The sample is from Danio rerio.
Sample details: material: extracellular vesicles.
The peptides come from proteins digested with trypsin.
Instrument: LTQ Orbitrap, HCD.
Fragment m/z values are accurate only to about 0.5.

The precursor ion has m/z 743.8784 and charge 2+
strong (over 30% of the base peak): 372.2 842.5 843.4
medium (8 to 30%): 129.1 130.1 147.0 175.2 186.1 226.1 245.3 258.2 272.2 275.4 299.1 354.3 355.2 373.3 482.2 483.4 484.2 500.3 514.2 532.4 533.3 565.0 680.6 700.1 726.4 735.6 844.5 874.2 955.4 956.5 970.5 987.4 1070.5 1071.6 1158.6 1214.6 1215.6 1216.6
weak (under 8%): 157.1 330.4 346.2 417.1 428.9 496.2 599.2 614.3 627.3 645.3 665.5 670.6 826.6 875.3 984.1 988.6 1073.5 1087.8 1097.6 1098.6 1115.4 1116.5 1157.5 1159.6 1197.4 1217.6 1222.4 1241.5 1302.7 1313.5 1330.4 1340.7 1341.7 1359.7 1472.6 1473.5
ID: AGGSGSDITQIQPQK
Probability: 99%
Modified residues: none
Theoretical neutral mass: 1485.7423 Da
Precursor error: -0.1 ppm
Explained intensity: 47%
Protein: Integrin beta (itgb3a, Q3LTM4)
Protein positions: 96-110
Organism: Danio rerio
Observed mass: 1485.742 Da
Labelled peaks: 147.0 y1 +K | 275.4 y2 +Q | 372.2 y3 +P | 500.3 y4 +Q | 842.5 y7 +TQI | 955.4 y8 +I | 1070.5 y9 +D | 1157.5 y10 +S | 1214.6 y11 +G | 186.1 b3 +AGG | 417.1 b6 +SGS | 645.3 b8 +DI | 987.4 b11 +TQI | 1115.4 b12 +Q | 258.2 y2-NH3 | 354.3 y3-H2O | 482.2 y4-H2O | 483.4 y4-NH3 | 514.2 b7-H2O | 627.3 b8-H2O | 970.5 b11-NH3 | 1097.6 b12-H2O | 1098.6 b12-NH3 | 129.1 b2 or y1-H2O | 373.3 y3 M+1 | 1116.5 b12 M+1